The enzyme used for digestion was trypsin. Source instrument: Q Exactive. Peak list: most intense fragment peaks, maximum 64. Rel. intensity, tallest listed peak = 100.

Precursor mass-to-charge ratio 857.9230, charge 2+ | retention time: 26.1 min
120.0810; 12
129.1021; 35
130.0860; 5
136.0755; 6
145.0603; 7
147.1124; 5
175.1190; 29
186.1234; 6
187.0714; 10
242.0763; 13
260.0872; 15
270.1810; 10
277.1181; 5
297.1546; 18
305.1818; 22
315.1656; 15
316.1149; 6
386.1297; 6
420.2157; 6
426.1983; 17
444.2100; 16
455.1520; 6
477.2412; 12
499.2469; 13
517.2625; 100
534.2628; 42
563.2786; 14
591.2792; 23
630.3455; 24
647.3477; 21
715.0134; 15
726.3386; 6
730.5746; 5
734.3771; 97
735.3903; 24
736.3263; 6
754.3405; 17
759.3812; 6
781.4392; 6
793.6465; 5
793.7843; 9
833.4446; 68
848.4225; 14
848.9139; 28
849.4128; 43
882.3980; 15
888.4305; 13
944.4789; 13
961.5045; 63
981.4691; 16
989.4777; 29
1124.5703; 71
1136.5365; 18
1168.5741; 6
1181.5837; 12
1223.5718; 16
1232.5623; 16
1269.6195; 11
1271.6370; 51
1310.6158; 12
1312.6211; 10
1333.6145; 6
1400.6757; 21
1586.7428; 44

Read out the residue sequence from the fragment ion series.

A precursor at m/z 857.9230 with charge 2+ means a neutral mass of 1713.831 Da.

y ions in order from the C-terminus, measured from water plus a proton (19.018):
y1 175.1190: +156.1012 = R
y(n) 420.2157: +245.0967 = a gap (could be M + N, in either order)
y(n) 477.2412: +57.0255 = G
y(n) 534.2628: +57.0216 = G
y(n) 647.3477: +113.0849 = L/I
y(n) 734.3771: +87.0294 = S
y(n) 833.4446: +99.0675 = V
y(n) 961.5045: +128.0599 = Q
y(n) 1124.5703: +163.0658 = Y
y(n) 1271.6370: +147.0667 = F
y(n) 1400.6757: +129.0387 = E
y(n) 1586.7428: +186.0671 = a gap (could be W, or A + D, or E + G, in either order)
End of the y ladder to MH+: 128.10 = K

The b series is read from the N-terminus and starts from a proton (1.007):
b2 186.1234: +185.1161 = a gap (could be G + K, in either order)
b3 315.1656: +129.0422 = E
b4 444.2100: +129.0444 = E
b5 591.2792: +147.0692 = F
b6 754.3405: +163.0613 = Y
b7 882.3980: +128.0575 = Q
b8 981.4691: +99.0711 = V
b10 1181.5837: +200.1146 = a gap (could be L/I + S, or T + V, in either order)

Joining the ladders at b 186.1234 and y 1586.7428: 57.02 = G

Combined: KGEEFYQVSLGG[245.0967]R. These steps give only the mass of each gap. L stands for leucine or isoleucine, which have the same mass.

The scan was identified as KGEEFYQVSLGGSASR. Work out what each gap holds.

The gap of 245.0967 is SAS, calculated 245.101.
The peptide's calculated mass is 1713.832 Da.

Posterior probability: 0.99
Labelled peaks:
120.0810,Imm-F
136.0755,Imm-Y
145.0603,internal-GS
175.1190,y1
186.1234,b2
187.0714,internal-GE
277.1181,internal-EF
297.1546,b3-H2O
315.1656,b3
316.1149,internal-GEE
420.2157,y4
426.1983,b4-H2O
444.2100,b4
477.2412,y5
534.2628,y6
563.2786,a5
591.2792,b5
647.3477,y7
734.3771,y8
736.3263,b6-H2O
754.3405,b6
833.4446,y9
848.9139,precursor-H2O 2+
849.4128,precursor-NH3 2+
882.3980,b7
944.4789,y10-NH3
961.5045,y10
981.4691,b8
1124.5703,y11
1181.5837,b10
1271.6370,y12
1400.6757,y13
1586.7428,y15